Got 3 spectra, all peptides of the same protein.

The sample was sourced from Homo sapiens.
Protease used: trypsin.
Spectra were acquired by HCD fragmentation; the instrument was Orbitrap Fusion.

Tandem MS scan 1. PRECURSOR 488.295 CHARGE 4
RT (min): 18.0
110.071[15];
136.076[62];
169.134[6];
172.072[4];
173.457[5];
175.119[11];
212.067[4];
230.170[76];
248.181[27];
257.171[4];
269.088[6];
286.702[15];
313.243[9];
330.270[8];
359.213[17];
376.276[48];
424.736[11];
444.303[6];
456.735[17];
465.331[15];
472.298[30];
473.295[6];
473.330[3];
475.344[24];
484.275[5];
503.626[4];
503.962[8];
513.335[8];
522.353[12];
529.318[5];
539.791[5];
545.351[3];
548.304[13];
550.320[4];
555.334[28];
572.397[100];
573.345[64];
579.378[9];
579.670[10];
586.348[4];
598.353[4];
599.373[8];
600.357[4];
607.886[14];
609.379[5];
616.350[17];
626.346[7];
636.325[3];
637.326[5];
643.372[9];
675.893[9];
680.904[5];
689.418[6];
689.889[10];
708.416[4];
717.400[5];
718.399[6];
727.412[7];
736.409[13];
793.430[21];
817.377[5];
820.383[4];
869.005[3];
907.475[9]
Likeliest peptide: (tmt)-EITYGNNK(tmt)PVK(tmt) [very strong, 99%]
Marked peaks: immonium Y = 136.076, int. GN = 172.072, tag ion = 230.170, y3++ = 286.702, b1 = 359.213, y1 = 376.276, a2 = 444.303, y4++ = 465.331, b2 = 472.298, y2 = 475.344, y5++ = 522.353, a3 = 545.351, b3-H2O = 555.334, y3 = 572.397, b3 = 573.345, y6++ = 579.378, int. NNK(tmt) = 586.348, y7-NH3++ = 599.373, y7++ = 607.886, int. GNNK(tmt) = 643.372, y8-NH3++ = 680.904, y8++ = 689.418, b8++ = 689.889, a4 = 708.416, b4-H2O = 718.399, b4 = 736.409, b5 = 793.430, b6 = 907.475

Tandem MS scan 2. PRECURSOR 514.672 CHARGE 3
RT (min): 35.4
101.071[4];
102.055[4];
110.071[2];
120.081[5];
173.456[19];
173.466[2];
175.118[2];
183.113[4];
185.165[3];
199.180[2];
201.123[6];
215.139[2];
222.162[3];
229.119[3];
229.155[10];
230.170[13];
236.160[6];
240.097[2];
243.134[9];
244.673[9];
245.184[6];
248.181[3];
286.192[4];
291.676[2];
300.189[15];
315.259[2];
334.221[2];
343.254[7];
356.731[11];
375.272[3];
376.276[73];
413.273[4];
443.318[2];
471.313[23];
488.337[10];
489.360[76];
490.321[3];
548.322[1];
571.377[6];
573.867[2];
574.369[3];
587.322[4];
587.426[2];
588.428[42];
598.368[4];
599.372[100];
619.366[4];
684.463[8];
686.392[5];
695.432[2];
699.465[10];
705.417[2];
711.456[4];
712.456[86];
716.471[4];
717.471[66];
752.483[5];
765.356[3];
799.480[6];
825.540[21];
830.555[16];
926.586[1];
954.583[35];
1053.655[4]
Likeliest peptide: (tmt)-LQQLIEVLK(tmt) [very strong, 99%]
Marked peaks: immonium Q = 101.071, immonium E = 102.055, int. EV-CO = 201.123, int. IE-CO = 215.139, int. EV = 229.119, tag ion = 230.170, int. IE = 243.134, y2++ = 245.184, a1 = 315.259, b1 = 343.254, y1 = 376.276, a2 = 443.318, b2 = 471.313, y2 = 489.360, a3 = 571.377, y3 = 588.428, b3 = 599.372, a4 = 684.463, b4-NH3 = 695.432, y4-H2O = 699.465, b4 = 712.456, y4 = 717.471, b5 = 825.540, y5 = 830.555, a6 = 926.586, b6 = 954.583, b7 = 1053.655

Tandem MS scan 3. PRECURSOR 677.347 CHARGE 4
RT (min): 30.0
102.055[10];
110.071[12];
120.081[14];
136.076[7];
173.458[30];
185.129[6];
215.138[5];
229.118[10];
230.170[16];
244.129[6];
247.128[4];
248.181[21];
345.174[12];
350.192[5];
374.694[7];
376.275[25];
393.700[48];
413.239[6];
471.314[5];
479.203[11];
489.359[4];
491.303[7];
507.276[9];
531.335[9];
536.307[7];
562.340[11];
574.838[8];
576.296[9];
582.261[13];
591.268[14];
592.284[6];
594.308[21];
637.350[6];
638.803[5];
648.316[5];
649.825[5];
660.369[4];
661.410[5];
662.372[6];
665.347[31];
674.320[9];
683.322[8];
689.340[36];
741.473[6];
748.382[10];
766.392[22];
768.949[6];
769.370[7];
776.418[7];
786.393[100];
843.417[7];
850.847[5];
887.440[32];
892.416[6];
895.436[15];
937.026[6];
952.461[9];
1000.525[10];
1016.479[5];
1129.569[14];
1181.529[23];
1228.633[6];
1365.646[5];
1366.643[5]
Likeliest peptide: (tmt)-YNSATEGNDIALVEITPPISC(cam)GR [very strong, 99%]
Marked peaks: immonium E = 102.055, immonium Y = 136.076, int. IA = 185.129, int. IT = 215.138, int. DI = 229.118, tag ion = 230.170, y6++ = 345.174, y7++ = 393.700, int. DIAL = 413.239, y4 = 479.203, b2 = 507.276, b3-H2O = 576.296, y5 = 592.284, b3 = 594.308, a4 = 637.350, b4-NH3 = 648.316, b4 = 665.347, y6 = 689.340, b5-H2O = 748.382, b5 = 766.392, y7-NH3 = 769.370, y7 = 786.393, y8 = 887.440, b6 = 895.436, b7 = 952.461, y9 = 1000.525, y10 = 1129.569, b9 = 1181.529, y11 = 1228.633, b11 = 1365.646, b11 isotope = 1366.643

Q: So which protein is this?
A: Acrosin (ACR, P10323).

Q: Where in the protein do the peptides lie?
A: EITYGNNKPVK (107-117), YNSATEGNDIALVEITPPISCGR (134-156), LQQLIEVLK (388-396).

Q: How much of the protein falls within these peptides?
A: 43 of the 421 residues, or 10%.